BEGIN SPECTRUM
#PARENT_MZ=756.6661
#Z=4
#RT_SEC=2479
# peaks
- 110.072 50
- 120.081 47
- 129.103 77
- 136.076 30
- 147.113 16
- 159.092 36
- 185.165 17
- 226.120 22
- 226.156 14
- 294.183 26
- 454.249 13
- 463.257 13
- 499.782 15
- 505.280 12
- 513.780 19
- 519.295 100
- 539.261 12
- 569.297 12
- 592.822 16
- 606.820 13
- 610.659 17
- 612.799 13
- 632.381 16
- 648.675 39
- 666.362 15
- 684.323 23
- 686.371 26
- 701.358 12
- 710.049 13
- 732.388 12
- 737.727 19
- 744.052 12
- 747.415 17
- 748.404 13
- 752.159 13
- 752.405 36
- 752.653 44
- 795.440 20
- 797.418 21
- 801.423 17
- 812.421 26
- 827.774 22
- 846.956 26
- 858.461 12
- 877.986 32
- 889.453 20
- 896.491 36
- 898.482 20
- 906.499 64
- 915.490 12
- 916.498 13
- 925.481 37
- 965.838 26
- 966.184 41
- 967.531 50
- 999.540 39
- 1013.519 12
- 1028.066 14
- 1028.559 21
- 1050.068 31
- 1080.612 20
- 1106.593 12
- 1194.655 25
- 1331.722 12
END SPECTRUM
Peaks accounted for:
147.113 y(1)
294.183 y(2)
519.295 y(4)
632.381 y(5)
795.440 y(6)
896.491 y(7)
967.531 y(8)
1080.612 y(9)
1194.655 y(10)
1331.722 y(11)
666.362 y(11)²⁺
877.986 y(15)²⁺
906.499 y(16)²⁺
999.540 y(17)²⁺
1050.068 y(18)²⁺
1106.593 y(19)²⁺
965.838 y(25)³⁺
226.156 b(2)
569.297 b(5)
684.323 b(6)
812.421 b(7)
463.257 b(8)²⁺
513.780 b(9)²⁺
606.820 b(10)²⁺
797.418 b(14)²⁺
846.956 b(15)²⁺
915.490 b(16)²⁺
610.659 b(16)³⁺
648.675 b(17)³⁺
686.371 b(18)³⁺
710.049 b(19)³⁺
129.103 y(1)-H2O
454.249 b(8)-H2O²⁺
752.159 prec-H2O⁴⁺
752.405 prec-NH3⁴⁺
226.120 internal PQ
110.072 Imm-H
120.081 Imm-F
136.076 Imm-Y
159.092 Imm-W
752.653 prec-NH3⁴⁺ 13C
Best candidate: KPEDVDKLTWGPLNVHNLATYLPQFK
Certainty: 90%
Modifications: none | Elemental formula: C141H215N35O39 | Calculated mass: 3022.5916 Da | Explained intensity: 75% | Cleavages seen: 20 of 25 | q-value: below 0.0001 | Protein's organism: Nitratidesulfovibrio vulgaris | Observed mass: 3022.635 Da | Residues whose order the peaks leave open: E3-V5, P12-N14, P23-Q24

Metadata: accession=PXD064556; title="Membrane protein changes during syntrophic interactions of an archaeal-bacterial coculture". Species listed for the study: Nitratidesulfovibrio vulgaris str. Hildenborough and Methanococcus maripaludis S2. Conditions of this sample: material: whole cells; medium: CCMA medium, anaerobic, 37 °C; time: stationary phase. The peptides result from digestion with trypsin. For these measurements the instrument was Orbitrap Exploris 480 and fragmentation was done by HCD.